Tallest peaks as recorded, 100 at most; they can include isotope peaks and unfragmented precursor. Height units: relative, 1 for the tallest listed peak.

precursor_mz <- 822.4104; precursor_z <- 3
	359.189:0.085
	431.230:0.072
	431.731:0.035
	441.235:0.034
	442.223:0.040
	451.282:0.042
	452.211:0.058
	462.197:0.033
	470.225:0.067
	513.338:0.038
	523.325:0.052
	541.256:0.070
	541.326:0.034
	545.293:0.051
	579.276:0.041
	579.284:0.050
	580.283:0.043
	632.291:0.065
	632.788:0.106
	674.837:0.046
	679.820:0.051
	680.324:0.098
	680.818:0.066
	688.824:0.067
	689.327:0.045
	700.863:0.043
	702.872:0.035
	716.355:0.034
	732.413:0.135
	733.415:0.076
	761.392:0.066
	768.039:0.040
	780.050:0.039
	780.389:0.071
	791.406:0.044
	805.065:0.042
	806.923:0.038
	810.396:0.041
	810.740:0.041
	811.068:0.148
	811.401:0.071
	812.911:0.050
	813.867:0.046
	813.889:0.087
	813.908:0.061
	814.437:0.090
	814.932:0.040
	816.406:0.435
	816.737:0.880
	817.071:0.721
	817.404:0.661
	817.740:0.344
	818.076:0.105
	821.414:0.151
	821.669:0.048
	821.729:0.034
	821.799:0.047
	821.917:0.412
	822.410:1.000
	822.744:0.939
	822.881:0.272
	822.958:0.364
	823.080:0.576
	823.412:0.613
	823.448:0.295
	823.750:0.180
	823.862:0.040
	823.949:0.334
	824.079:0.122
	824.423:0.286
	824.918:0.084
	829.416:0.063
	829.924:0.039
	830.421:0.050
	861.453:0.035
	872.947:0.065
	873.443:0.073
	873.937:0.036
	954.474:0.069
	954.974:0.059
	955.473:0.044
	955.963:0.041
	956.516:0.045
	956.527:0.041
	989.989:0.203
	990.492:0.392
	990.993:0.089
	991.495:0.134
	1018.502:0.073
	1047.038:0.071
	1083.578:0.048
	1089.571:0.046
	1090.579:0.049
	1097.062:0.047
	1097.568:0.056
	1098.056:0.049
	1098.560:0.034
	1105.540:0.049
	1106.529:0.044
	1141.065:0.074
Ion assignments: parent^3 822.410 | parent^3 isotope 822.744 | parent-NH3^3 816.737 | parent-NH3^3 isotope 817.071 | parent-NH3^3 2nd isotope 817.404 | parent^3 3rd isotope 823.412 | parent^3 2nd isotope 823.080 | parent-H2O^3 816.406 | y8 990.492 | parent-NH3^3 3rd isotope 817.740 | y17^2 989.989 | y6 732.413 | y8 isotope 991.495 | b13-NH3^2 680.324 | GSTL internal 359.189 | y6 isotope 733.415 | y15^2 isotope 873.443 | y7^2 431.230 | b6-NH3 541.256 | y16^2 954.474 | b5-NH3 470.225 | b13^2 688.824 | b12^2 632.291 | y15^2 872.947 | y14^2 829.416 | y16^2 isotope 954.974 | y19^2 isotope 1097.568 | y9^2 545.293 | b13-H2O^2 679.820 | y14^2 2nd isotope 830.421 | y9 isotope 1090.579 | y19^2 1097.062 | y9 1089.571 | b13^2 isotope 689.327 | y16^2 2nd isotope 955.473 | y14^2 isotope 829.924 | y7^2 isotope 431.731 | y7 861.453
Peptide call: QGSTLAYSHGFNIVEEGMQIRK (prob. 99%)
Elemental formula: C107H169N31O34S | Calculated monoisotopic mass: 2464.2169 Da | Precursor error: -3.0 ppm | Explained intensity: 62% | Bond coverage: 10 of 21 | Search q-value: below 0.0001 | Source protein: Ketol-acid reductoisomerase (NADP(+)) (ilvC, A0AAC9D509) | Neutral mass: 2464.209 Da

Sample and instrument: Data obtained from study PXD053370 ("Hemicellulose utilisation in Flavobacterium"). Species: Flavobacterium sp. F52. Conditions of this sample: strain: DSM2064 (UW101); material: whole cells; medium: minimal A medium with glucose. Digestion of the proteins employed trypsin. Recorded on Orbitrap Fusion.